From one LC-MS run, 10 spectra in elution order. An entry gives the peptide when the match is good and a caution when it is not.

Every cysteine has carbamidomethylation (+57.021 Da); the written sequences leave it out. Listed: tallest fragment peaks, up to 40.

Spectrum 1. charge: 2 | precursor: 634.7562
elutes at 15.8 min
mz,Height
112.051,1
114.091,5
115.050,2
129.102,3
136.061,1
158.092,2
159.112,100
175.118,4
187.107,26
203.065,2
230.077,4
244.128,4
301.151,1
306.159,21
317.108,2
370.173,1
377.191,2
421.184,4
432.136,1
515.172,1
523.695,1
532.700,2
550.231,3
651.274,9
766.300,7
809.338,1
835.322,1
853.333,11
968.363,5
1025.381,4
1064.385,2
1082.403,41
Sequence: SVGGDSDTEDMR - 0.99
Protein's organism: Homo sapiens | Observed mass: 1267.498 Da
Peak annotations:
115.050  internal GG
158.092  y(1)-NH3
159.112  a(2)
175.118  y(1)
187.107  b(2)
203.065  internal DS
230.077  internal GGD
244.128  b(3)
301.151  b(4)
306.159  y(2)
317.108  internal GGDS
421.184  y(3)
532.700  y(10)-H2O 2+
550.231  y(4)
651.274  y(5)
766.300  y(6)
835.322  y(7)-H2O
853.333  y(7)
968.363  y(8)
1025.381  y(9)
1064.385  y(10)-H2O
1082.403  y(10)

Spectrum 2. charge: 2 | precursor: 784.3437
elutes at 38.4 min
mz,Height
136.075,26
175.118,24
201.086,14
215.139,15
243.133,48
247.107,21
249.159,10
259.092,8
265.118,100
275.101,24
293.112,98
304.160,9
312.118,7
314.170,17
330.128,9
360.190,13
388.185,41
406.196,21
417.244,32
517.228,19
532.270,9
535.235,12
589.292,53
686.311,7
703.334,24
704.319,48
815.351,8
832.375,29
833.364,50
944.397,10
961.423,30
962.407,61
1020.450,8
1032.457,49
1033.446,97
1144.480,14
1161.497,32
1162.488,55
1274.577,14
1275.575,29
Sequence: EYLEAEEN[Deamidated]GDLER - 0.99
Protein's organism: Homo sapiens | Observed mass: 1566.673 Da
Peak annotations:
136.075  imm(Y)
175.118  y(1)
201.086  internal EA
215.139  internal LE-CO
243.133  internal LE
259.092  internal EE
265.118  a(2)
275.101  b(2)-H2O
293.112  b(2)
304.160  y(2)
312.118  internal EAE-H2O
314.170  internal LEA
330.128  internal EAE
388.185  b(3)-H2O
406.196  b(3)
417.244  y(3)
517.228  y(9) 2+
532.270  y(4)
535.235  b(4)
589.292  y(5)
686.311  y(6)-H2O
704.319  y(6)
815.351  y(7)-H2O
833.364  y(7)
944.397  y(8)-H2O
962.407  y(8)
1033.446  y(9)
1144.480  y(10)-H2O
1162.488  y(10)
1275.575  y(11)

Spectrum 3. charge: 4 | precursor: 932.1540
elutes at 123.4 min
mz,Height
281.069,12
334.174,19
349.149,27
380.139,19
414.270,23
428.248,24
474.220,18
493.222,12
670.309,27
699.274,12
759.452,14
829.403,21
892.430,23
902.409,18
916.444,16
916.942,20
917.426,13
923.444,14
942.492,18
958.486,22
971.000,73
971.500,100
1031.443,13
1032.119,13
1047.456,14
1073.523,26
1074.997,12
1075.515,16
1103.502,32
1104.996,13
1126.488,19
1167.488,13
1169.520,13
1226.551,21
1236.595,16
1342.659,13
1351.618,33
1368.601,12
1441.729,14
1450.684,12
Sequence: SNFPMGPGSDGPMGGMGGMEPHHMNGSLGSGDIDGLPK - 0.60
Observed mass: 3724.587 Da
Peak annotations:
349.149  b(3)
414.270  y(4)
916.444  y(18) 2+
916.942  y(18) 2+ iso1
958.486  y(10)
1031.443  y(32) 3+
1074.997  y(21) 2+
1103.502  y(22) 2+
1126.488  y(35) 3+
1368.601  y(28) 2+

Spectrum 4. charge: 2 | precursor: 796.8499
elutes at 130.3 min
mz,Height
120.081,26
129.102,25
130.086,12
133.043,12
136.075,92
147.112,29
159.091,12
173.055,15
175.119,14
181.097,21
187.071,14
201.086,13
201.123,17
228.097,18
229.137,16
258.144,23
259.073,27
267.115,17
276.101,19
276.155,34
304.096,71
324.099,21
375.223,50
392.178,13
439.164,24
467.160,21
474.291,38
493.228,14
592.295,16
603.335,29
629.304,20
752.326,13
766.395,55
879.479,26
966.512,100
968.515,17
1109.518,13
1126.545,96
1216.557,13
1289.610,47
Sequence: N[Deamidated]GMYCSLYEVVEK - 0.99
Protein's organism: Homo sapiens | Observed mass: 1591.685 Da
Peak annotations:
129.102  y(1)-H2O
130.086  y(1)-NH3
133.043  imm(C(cam))
136.075  imm(Y)
147.112  y(1)
173.055  b(2)
201.123  internal SL
258.144  y(2)-H2O
276.101  a(3)
276.155  y(2)
304.096  b(3)
324.099  internal YC
375.223  y(3)
392.178  internal YEV
439.164  a(4)
467.160  b(4)
474.291  y(4)
493.228  internal SLYE
603.335  y(5)
766.395  y(6)
879.479  y(7)
966.512  y(8)
1109.518  y(9)-NH3
1126.545  y(9)
1289.610  y(10)

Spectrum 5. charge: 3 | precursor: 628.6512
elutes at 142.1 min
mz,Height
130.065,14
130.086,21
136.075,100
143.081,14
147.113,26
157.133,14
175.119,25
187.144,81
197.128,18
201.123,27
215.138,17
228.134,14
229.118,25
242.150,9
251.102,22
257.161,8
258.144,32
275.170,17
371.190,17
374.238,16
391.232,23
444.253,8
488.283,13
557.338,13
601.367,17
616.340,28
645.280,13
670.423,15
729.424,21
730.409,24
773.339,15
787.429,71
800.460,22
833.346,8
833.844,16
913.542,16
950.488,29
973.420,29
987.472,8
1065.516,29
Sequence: AAVETSFLDYGENLVQK - 0.99
Protein's organism: Homo sapiens | Observed mass: 1882.932 Da
Peak annotations:
130.086  y(1)-NH3
136.075  imm(Y)
143.081  b(2)
147.113  y(1)
201.123  internal VE-CO
228.134  internal NL
229.118  internal VE
242.150  b(3)
257.161  y(2)-H2O
258.144  y(2)-NH3
275.170  y(2)
371.190  b(4)
374.238  y(3)
601.367  y(5)
730.409  y(6)
787.429  y(7)
950.488  y(8)
1065.516  y(9)

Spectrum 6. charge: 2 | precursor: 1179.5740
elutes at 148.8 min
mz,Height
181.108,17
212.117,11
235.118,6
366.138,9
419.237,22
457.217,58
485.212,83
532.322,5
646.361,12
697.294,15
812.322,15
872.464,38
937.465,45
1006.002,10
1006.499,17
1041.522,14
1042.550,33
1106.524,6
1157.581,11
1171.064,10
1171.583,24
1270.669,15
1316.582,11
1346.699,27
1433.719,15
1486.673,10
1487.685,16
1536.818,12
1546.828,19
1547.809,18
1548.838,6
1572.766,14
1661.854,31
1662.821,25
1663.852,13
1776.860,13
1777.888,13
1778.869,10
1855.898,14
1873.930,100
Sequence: FEAHPN[Deamidated]DLYVEGLPENIPFR - 0.99
Protein's organism: Homo sapiens | Observed mass: 2357.133 Da
Peak annotations:
235.118  internal HP
419.237  y(3)
457.217  a(4)
485.212  b(4)
532.322  y(4)
646.361  y(5)
697.294  b(6)
812.322  b(7)
872.464  y(7)
937.465  y(16) 2+
1006.002  y(17) 2+
1006.499  y(17) 2+ iso1
1041.522  y(18) 2+
1042.550  y(9)
1171.064  parent-NH3 2+
1270.669  y(11)
1316.582  b(11)
1433.719  y(12)
1486.673  b(13)
1487.685  b(13) iso1
1546.828  y(13)
1661.854  y(14)
1776.860  y(15)
1855.898  y(16)-H2O
1873.930  y(16)

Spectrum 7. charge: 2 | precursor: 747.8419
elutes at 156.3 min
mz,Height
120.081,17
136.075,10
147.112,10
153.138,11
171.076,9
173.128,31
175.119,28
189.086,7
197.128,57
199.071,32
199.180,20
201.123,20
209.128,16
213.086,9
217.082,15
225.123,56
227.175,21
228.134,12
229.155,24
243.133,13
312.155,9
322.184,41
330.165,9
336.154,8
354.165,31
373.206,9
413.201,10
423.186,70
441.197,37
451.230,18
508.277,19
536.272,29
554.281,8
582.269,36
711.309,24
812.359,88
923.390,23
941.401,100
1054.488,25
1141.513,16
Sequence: [Gln->pyro-Glu]-QIESLETEMEFR - 0.99
Protein's organism: Homo sapiens | Observed mass: 1493.669 Da
Peak annotations:
120.081  imm(F)
173.128  internal SL-CO
175.119  y(1)
189.086  internal ES-CO
197.128  a(2)
199.071  internal ES-H2O
201.123  internal SL
217.082  internal ES
225.123  b(2)
243.133  internal IE
312.155  internal IES-H2O
322.184  y(2)
330.165  internal IES
336.154  b(3)-H2O
354.165  b(3)
413.201  a(4)
423.186  b(4)-H2O
441.197  b(4)
451.230  y(3)
536.272  b(5)-H2O
554.281  b(5)
582.269  y(4)
711.309  y(5)
812.359  y(6)
923.390  y(7)-H2O
941.401  y(7)
1054.488  y(8)
1141.513  y(9)

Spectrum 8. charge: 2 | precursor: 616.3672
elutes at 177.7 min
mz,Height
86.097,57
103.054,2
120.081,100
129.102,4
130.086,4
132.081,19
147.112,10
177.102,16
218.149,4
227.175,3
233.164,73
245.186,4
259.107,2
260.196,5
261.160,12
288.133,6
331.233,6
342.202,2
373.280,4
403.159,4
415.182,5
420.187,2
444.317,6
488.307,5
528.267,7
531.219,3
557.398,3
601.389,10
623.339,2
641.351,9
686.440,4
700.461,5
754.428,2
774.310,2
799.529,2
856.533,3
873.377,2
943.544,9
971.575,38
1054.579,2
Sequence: FLN[Deamidated]GLEILLAK - 0.99
Protein's organism: Homo sapiens | Observed mass: 1230.720 Da
Peak annotations:
86.097  imm(L/I)
120.081  imm(F)
129.102  y(1)-H2O
130.086  y(1)-NH3
147.112  y(1)
218.149  y(2)
227.175  internal IL
233.164  a(2)
261.160  b(2)
331.233  y(3)
415.182  internal N[Deamidated]GLE
444.317  y(4)
557.398  y(5)
686.440  y(6)
799.529  y(7)
971.575  y(9)

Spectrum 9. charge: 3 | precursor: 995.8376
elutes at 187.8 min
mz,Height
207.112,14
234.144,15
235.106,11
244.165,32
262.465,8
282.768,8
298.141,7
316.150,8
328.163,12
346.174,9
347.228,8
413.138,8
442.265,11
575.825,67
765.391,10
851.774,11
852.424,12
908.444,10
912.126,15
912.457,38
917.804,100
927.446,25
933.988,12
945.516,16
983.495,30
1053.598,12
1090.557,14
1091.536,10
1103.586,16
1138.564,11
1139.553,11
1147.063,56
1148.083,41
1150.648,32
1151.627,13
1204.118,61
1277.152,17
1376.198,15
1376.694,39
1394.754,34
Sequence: FSPTFINNVISHTGTEHSAPAWMLLSK - 0.90
Protein's organism: Homo sapiens | Observed mass: 2984.491 Da
Peak annotations:
207.112  a(2)
234.144  y(2)
235.106  b(2)
328.163  internal NNV
346.174  internal PTF
347.228  y(3)
917.804  y(25) 3+
945.516  y(8)
983.495  y(18) 2+
1103.586  y(10)
1138.564  y(21)-NH3 2+
1147.063  y(21) 2+
1277.152  y(23) 2+
1376.198  y(25) 2+
1376.694  b(25) 2+

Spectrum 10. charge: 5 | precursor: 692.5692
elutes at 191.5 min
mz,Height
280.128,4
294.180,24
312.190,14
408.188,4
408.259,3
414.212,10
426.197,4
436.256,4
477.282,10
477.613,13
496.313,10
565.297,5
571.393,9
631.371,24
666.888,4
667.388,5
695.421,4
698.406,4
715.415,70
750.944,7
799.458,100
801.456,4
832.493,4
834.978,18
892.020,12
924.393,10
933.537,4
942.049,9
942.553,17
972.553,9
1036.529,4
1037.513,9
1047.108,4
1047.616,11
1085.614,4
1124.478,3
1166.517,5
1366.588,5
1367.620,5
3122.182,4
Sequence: EAPAGPLEEDDLEPLTLAPAPAPRPPQDLIGLR - 0.90
Protein's organism: Homo sapiens | Observed mass: 3457.810 Da
Peak annotations:
280.128  b(3)-H2O
294.180  internal PLT-H2O
312.190  internal PLT
408.188  b(5)-H2O
426.197  b(5)
436.256  internal PAGPL
477.282  y(13) 3+
477.613  y(13) 3+ iso1
496.313  internal PLTLA
565.297  internal PAGPLE
571.393  y(5)
631.371  y(11) 2+
666.888  y(12) 2+
667.388  y(12) 2+ iso1
698.406  y(20) 3+
715.415  y(13) 2+
750.944  y(14) 2+
799.458  y(15) 2+
834.978  y(16) 2+
933.537  y(18)-NH3 2+
942.049  y(18) 2+
942.553  y(18) 2+ iso1
1047.108  y(20) 2+
1124.478  b(11)
1366.588  b(13)

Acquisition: Sample organism: Homo sapiens. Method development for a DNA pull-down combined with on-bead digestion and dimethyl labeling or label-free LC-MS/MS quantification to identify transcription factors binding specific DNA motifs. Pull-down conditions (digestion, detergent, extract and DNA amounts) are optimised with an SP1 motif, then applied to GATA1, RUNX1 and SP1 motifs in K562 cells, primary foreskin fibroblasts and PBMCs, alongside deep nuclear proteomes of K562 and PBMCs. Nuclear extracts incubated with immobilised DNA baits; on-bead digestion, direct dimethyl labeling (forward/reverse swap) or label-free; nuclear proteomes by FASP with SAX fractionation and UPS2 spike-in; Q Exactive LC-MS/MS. Conditions of this sample: strain: K562; treatment: none (nuclear proteome); extract: nuclear extract, FASP digest; method: label-free, SAX fractionation; fraction: SAX pH 3. Protein cleavage by trypsin. Dissociation method: HCD.